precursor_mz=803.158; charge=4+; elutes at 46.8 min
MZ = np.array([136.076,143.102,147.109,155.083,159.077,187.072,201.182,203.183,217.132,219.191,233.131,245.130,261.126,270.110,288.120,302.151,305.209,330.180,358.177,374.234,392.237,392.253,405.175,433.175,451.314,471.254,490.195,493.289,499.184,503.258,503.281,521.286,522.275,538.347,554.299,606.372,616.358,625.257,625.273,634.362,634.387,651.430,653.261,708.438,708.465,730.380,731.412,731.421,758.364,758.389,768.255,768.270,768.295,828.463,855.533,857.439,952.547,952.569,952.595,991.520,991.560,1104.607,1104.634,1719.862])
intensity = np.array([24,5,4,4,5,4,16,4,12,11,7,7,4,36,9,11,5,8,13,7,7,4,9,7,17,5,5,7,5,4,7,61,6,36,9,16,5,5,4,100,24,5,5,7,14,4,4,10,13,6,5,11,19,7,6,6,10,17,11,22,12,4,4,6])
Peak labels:
  451.314 y1
  538.347 y2
  651.430 y3
  708.465 y4
  855.533 y5
  952.569 y6
  1719.862 y13
  521.286 b2
  634.362 b3
  731.421 b4
  828.463 b5
  991.560 b6
  1104.634 b7
  503.281 b2-H2O
  616.358 b3-H2O
  493.289 a2
  606.372 a3
  159.077 internal TG
  187.072 internal GE
  270.110 internal PGD
  288.120 internal TGE
  302.151 internal PFG
  358.177 internal PPY
  490.195 internal PGDYG
  136.076 imm. Y
  305.209 intact tag
Assignment: (itraq8)-SEIPPYLTGEVPGDYGYDPFGLSK(itraq8)
Confidence: 0.99
Other contenders: none
Modifications: an iTRAQ 8-plex tag on the N-terminus and an iTRAQ 8-plex tag on K24; Elemental formula: C135[13C]14H221N31[15N]2O45; Calculated monoisotopic mass: 3208.6430 Da; Backbone bonds with an ion: 13 of 23; Observed mass: 3208.603 Da

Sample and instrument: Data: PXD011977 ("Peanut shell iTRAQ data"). organism=Arachis hypogaea. Recorded for this sample: run type: fraction series; material: shell; extract: high-pH reversed-phase peptide fraction; itraq channels: mixed treatment conditions. enzyme=trypsin. Mass spectrometer used: TripleTOF 5600.